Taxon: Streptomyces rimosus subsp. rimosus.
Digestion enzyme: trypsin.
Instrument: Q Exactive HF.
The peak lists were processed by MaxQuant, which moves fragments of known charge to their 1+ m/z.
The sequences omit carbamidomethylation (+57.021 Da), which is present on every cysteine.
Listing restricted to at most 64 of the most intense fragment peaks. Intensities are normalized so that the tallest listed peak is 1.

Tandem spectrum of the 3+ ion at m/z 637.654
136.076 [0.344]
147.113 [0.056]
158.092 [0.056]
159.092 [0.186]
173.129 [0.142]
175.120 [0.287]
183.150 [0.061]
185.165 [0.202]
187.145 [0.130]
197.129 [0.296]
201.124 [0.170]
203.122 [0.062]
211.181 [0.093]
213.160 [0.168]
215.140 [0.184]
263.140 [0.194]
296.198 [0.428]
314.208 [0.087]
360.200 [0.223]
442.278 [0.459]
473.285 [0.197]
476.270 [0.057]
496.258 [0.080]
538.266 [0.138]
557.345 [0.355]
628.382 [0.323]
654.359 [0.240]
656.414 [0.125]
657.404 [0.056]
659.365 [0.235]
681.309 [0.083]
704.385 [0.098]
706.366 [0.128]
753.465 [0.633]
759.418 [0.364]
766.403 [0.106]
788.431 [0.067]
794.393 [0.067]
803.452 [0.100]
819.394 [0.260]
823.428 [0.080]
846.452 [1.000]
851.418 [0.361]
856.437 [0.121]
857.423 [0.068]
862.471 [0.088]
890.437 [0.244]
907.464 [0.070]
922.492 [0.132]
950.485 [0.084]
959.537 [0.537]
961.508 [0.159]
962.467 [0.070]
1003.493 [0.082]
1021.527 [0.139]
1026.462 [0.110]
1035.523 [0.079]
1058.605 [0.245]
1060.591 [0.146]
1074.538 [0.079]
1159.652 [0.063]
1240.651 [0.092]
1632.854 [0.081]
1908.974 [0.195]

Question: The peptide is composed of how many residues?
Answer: Residue count: 19.

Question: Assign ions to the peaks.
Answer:
y1 175.120
y4 360.200
y5 473.285
y6 659.365
y7 819.394
y8 890.437
b7 681.309
b8 794.393
b9 851.418
b10 950.485
b11 1021.527
y1-NH3 158.092
b12-NH3 2+ 538.266
a8 766.403
a9 823.428
a10 922.492
Imm-W 159.092

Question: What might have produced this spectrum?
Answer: PGFQHGGIGVAACWLGGAR
Conf.: near certain

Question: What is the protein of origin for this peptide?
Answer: Acyl-CoA dehydrogenase, middle domain (SRIMR7_00525, A0ABY3YSB8), residues 189 to 207.

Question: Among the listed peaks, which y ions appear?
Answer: y1, y4, y5, y6, y7 and y8.

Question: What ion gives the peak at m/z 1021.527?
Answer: The signal at m/z 1021.527 is annotated b11: the first 11 residues (PGFQHGGIGVA), charge 1+.